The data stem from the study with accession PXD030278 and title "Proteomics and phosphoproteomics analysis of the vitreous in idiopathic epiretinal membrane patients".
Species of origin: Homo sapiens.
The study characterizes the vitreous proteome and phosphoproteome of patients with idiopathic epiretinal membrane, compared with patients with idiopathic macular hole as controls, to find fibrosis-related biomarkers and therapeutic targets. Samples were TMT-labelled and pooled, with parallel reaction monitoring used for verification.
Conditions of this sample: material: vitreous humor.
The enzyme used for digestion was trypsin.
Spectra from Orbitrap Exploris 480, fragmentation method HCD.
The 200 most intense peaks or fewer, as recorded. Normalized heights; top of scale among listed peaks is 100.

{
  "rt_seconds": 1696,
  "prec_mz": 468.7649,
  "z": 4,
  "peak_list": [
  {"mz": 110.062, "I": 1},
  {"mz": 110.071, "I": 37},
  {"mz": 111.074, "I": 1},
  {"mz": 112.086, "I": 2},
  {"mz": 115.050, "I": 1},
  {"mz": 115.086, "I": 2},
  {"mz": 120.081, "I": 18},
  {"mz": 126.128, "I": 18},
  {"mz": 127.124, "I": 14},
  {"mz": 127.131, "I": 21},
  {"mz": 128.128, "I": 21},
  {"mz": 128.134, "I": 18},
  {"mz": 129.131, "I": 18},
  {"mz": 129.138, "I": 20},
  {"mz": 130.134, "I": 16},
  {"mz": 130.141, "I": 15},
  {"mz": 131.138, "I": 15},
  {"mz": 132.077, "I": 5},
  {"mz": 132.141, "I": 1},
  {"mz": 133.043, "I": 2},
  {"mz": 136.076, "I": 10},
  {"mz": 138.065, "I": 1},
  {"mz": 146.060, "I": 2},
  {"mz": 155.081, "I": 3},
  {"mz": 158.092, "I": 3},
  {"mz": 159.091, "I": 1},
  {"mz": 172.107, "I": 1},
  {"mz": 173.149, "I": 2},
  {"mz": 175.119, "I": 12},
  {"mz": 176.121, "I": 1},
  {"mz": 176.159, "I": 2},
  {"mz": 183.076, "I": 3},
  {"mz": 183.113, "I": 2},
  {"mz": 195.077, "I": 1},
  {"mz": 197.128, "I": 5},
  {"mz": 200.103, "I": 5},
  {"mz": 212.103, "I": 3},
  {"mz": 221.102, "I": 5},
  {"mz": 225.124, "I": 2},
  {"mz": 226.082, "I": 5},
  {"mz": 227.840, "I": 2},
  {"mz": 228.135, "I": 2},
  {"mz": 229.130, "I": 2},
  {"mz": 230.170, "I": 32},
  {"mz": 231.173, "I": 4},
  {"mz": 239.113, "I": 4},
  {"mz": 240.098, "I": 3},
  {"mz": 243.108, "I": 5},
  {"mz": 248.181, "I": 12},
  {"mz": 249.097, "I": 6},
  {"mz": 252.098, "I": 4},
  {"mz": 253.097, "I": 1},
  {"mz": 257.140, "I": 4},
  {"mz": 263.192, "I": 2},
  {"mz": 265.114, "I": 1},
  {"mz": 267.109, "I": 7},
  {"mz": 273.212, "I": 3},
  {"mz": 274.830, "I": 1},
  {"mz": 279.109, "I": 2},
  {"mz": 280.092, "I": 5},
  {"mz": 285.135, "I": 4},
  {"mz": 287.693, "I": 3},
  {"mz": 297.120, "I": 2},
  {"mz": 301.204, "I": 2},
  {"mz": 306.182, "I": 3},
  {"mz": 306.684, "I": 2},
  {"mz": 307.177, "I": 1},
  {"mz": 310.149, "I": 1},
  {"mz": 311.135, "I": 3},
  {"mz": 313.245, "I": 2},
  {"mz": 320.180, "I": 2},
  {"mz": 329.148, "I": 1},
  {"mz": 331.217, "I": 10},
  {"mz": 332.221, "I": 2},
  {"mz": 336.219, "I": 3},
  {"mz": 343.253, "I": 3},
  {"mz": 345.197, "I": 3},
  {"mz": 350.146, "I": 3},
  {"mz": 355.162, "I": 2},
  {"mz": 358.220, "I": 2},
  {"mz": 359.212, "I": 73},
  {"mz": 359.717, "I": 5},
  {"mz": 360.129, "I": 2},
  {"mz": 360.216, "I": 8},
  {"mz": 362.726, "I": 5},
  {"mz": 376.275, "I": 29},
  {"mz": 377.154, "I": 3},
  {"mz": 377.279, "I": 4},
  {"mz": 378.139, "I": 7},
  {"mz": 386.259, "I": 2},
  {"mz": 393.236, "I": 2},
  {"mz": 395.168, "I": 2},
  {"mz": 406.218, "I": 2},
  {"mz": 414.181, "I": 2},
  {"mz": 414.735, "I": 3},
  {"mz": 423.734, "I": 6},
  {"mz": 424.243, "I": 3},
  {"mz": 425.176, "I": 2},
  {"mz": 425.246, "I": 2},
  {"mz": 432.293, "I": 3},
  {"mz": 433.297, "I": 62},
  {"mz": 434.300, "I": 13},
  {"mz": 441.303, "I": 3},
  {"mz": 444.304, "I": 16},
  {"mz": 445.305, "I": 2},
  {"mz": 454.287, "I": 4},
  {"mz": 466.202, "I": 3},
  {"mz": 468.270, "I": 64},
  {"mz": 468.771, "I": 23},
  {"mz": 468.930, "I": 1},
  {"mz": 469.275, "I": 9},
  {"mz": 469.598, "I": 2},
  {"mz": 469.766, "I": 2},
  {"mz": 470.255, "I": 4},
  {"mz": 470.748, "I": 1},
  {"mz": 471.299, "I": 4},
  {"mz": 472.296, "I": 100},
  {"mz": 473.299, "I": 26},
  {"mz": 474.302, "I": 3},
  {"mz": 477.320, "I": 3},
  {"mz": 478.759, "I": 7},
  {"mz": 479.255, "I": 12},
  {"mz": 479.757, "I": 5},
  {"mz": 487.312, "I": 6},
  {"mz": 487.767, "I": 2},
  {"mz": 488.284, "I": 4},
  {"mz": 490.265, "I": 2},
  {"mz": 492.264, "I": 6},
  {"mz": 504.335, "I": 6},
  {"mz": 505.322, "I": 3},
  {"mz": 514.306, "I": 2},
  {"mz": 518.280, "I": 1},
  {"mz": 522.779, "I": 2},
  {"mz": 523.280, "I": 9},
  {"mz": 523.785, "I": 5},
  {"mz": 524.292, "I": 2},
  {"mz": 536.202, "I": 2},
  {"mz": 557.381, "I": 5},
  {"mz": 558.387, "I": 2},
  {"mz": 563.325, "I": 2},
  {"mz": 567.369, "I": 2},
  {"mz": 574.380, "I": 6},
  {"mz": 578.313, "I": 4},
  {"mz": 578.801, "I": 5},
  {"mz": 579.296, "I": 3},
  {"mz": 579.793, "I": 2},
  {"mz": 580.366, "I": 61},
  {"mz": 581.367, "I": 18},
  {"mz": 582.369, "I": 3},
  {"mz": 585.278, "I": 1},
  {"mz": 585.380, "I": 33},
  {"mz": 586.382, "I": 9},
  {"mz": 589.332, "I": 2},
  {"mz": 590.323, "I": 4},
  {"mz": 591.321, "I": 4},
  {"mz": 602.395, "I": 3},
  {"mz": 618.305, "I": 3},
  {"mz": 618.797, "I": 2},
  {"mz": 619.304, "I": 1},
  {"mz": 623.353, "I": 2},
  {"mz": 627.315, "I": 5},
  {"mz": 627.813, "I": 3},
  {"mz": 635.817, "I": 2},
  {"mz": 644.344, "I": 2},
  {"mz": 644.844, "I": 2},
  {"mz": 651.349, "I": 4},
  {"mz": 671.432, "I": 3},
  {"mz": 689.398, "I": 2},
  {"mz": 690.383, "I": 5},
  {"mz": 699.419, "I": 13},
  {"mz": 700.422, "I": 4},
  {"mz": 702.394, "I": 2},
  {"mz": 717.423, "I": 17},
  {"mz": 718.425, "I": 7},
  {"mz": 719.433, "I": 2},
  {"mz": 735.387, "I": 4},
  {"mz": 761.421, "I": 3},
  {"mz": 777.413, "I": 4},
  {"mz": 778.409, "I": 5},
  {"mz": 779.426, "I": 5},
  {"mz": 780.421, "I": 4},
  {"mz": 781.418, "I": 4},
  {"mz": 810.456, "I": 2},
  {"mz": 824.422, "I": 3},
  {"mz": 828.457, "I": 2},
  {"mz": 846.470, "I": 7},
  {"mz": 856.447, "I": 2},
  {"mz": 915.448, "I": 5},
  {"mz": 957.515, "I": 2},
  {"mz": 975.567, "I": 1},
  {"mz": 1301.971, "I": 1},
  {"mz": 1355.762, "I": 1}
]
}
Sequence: [TMT6plex]-ELLNQAQEHFGK[TMT6plex] (prob. 99%)
Mods: a TMT 6/10/11-plex tag on the N-terminus and a TMT 6/10/11-plex tag on K12
Elemental formula: C78[13C]8H136N20[15N]2O24
Calculated mass: 1871.0307 Da
Matched intensity: 69%
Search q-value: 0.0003
From protein: Serotransferrin (TF, P02787)
Taxon: Homo sapiens
Observed mass: 1871.030 Da
Specificity: one end was not made by the enzyme
Residues the ladder does not order: none
Ions assigned: 376.28 = y1, 433.30 = y2, 580.37 = y3, 717.42 = y4, 846.47 = y5, 423.73 = y5^2+, 487.77 = y6^2+, 523.28 = y7^2+, 359.21 = b1, 472.30 = b2, 585.38 = b3, 699.42 = b4, 828.46 = y5-18, 414.74 = y5-18^2+, 478.76 = y6-18^2+, 479.26 = y6-17^2+, 578.31 = y8-18^2+, 578.80 = y8-17^2+, 635.82 = y9-17^2+, 454.29 = b2-18, 567.37 = b3-18, 810.46 = b5-17, 331.22 = a1, 444.30 = a2, 557.38 = a3, 671.43 = a4, 172.11 = QA-28 internal, 200.10 = QA internal, 228.14 = LN internal, 239.11 = EH-28 internal, 243.11 = NQ internal, 249.10 = EH-18 internal, 257.14 = HF-28 internal, 267.11 = EH internal, 285.14 = HF internal, 311.14 = AQE-18 internal, 329.15 = AQE internal, 377.15 = QEH-18 internal, 395.17 = QEH internal, 466.20 = AQEH internal, 469.28 = LLNQ internal, 110.07 = Imm-H, 120.08 = Imm-F, 230.17 = tag ion, 126.13 = tag reporter, 127.12 = tag reporter, 127.13 = tag reporter, 128.13 = tag reporter, 128.13 = tag reporter, 129.13 = tag reporter, 129.14 = tag reporter, 130.13 = tag reporter, 130.14 = tag reporter, 131.14 = tag reporter, 111.07 = Imm-H 13C, 132.14 = tag reporter 13C, 231.17 = tag ion 13C, 332.22 = a1 13C, 360.22 = b1 13C, 377.28 = y1 13C, 434.30 = y2 13C, 445.31 = a2 13C, 473.30 = b2 13C, 474.30 = b2 13C2, 479.76 = y6-17^2+ 13C, 523.79 = y7^2+ 13C, 524.29 = y7^2+ 13C2, 558.39 = a3 13C, 581.37 = y3 13C, 582.37 = y3 13C2, 586.38 = b3 13C, 700.42 = b4 13C, 718.43 = y4 13C, 719.43 = y4 13C2